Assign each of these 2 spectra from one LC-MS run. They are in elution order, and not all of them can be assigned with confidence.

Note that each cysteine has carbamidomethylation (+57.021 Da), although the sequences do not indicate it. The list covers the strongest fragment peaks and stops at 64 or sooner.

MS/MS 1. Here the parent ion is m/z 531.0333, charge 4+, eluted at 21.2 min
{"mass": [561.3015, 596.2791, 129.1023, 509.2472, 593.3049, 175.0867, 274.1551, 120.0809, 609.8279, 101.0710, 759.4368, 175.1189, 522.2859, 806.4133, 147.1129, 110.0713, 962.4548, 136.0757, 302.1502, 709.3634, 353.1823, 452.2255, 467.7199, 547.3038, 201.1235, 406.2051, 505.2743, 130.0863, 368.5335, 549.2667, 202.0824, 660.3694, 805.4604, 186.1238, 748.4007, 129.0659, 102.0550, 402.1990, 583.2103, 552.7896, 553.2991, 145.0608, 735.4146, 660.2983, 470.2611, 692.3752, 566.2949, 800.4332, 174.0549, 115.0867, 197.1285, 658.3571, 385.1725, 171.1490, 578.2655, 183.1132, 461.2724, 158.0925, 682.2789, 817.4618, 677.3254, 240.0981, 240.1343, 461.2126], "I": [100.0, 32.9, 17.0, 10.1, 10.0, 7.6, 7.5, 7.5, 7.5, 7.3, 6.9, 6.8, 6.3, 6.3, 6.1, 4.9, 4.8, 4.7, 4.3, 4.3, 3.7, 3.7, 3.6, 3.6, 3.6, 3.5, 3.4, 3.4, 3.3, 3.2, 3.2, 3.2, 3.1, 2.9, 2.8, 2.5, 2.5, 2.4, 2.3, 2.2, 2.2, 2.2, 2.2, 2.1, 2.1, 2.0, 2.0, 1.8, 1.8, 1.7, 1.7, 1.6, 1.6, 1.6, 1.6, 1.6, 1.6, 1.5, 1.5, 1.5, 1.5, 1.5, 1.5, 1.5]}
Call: KEEP(+15.99)PSLRPAPPPISGGGYR
Certainty: 0.10
Could also be: KEEPP(+15.99)SLRPAPPPISGGGYR (confidence 0.10); KEEPPSLRP(+15.99)APPPISGGGYR (confidence 0.10); something unlisted (confidence 0.70)
Same sequence; the site is what is uncertain.
Annotated peaks for the first candidate:
561.3015 → b10^2
596.2791 → y6
509.2472 → y5
609.8279 → b11^2
175.1189 → y1
806.4133 → y8
136.0757 → imm. Y
709.3634 → y7
452.2255 → y4
201.1235 → SL internal
202.0824 → SGG internal
102.0550 → imm. E
552.7896 → b10-NH3^2
145.0608 → SG internal
658.3571 → b12^2
578.2655 → y6-H2O
183.1132 → SL-H2O internal
158.0925 → y1-NH3
240.1343 → b2-H2O

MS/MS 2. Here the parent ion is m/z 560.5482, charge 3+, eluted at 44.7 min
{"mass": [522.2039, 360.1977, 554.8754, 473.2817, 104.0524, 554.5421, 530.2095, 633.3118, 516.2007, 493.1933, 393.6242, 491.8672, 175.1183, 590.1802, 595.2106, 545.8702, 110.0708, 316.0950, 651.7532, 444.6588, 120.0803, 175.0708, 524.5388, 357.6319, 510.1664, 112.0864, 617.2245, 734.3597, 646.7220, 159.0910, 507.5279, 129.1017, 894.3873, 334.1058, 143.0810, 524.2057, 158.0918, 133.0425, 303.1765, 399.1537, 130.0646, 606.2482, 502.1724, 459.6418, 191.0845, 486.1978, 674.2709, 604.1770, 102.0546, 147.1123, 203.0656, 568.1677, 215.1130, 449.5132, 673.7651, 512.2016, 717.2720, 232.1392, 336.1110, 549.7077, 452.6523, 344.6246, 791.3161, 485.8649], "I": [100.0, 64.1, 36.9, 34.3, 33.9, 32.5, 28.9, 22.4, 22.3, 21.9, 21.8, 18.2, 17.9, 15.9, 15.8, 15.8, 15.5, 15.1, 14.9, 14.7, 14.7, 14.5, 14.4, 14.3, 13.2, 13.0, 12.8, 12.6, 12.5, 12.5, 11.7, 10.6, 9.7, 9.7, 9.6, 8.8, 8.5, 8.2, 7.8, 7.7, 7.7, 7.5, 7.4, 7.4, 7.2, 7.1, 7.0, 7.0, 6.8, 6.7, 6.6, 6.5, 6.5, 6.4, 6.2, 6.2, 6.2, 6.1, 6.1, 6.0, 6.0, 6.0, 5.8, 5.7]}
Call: DSMIWDCTCIGAGR plus a calcium ion in place of two protons (+37.947 Da), site not determined
Certainty: 0.90
Annotated peaks:
522.2039 → y13^3
360.1977 → y4
554.8754 → prec-NH3^3
473.2817 → y5
104.0524 → imm. M
554.5421 → prec-H2O^3
633.3118 → y6
493.1933 → y12^3
175.1183 → y1
316.0950 → b3-H2O
175.0708 → a2
112.0864 → imm. R-NH3
617.2245 → y10^2
734.3597 → y7
159.0910 → imm. W
894.3873 → y8
334.1058 → b3
158.0918 → y1-NH3
133.0425 → imm. C(cam)
303.1765 → y3
674.2709 → y11^2 13C
203.0656 → b2
215.1130 → y2-NH3
449.5132 → y11^3
673.7651 → y11^2
232.1392 → y2

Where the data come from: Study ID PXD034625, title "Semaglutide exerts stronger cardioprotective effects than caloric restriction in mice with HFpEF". Material from Mus musculus was analysed. The digest was prepared with trypsin. Peptides were fragmented with HCD.